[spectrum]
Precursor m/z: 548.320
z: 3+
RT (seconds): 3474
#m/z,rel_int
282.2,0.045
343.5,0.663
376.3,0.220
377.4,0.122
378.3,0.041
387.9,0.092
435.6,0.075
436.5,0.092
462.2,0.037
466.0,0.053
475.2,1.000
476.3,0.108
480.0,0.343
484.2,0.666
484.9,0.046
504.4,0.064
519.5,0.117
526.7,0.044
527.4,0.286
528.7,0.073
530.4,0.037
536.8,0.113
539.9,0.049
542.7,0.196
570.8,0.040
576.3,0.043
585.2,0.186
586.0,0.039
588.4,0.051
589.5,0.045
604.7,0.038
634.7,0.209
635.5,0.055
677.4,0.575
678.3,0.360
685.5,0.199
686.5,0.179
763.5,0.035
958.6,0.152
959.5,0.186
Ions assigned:
mz,ion
343.5,y4^2+
376.3,y1
387.9,b6^2+
435.6,y6^2+
436.5,b7^2+
480.0,b8^2+
484.2,y7^2+
519.5,b9-H2O^2+
542.7,prec-H2O^3+
585.2,b10^2+
588.4,y3
634.7,b11^2+
677.4,b5
685.5,y4
958.6,b8
Best match: (tmt)-TSSGDPPSPLVK(tmt)
Match probability: 0.99
Calculated mass: 1641.9343 Da | Share of listed intensity explained: 55% | Backbone bonds with an ion: 7 of 11 | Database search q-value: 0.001 | Protein: Cell division cycle-associated protein 3 (CDCA3, Q99618) | Measured neutral mass: 1641.938 Da | Order taken from the database: T1-D5

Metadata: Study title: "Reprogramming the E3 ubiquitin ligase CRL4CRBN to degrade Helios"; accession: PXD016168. Sample from Homo sapiens. Experimental condition: run type: fraction series; strain: Jurkat; material: cells; health: T-cell acute lymphoblastic leukemia cell line; time: 4 hours; tmt channels: vehicle (DMSO) x3, ALV1 1 µM, ALV2 1 µM; fraction: 10. Digestion was done with trypsin. The peptide ions were fragmented by CID; the mass spectrometer was Orbitrap Fusion Lumos. Expect fragment mass errors of up to 0.5 m/z.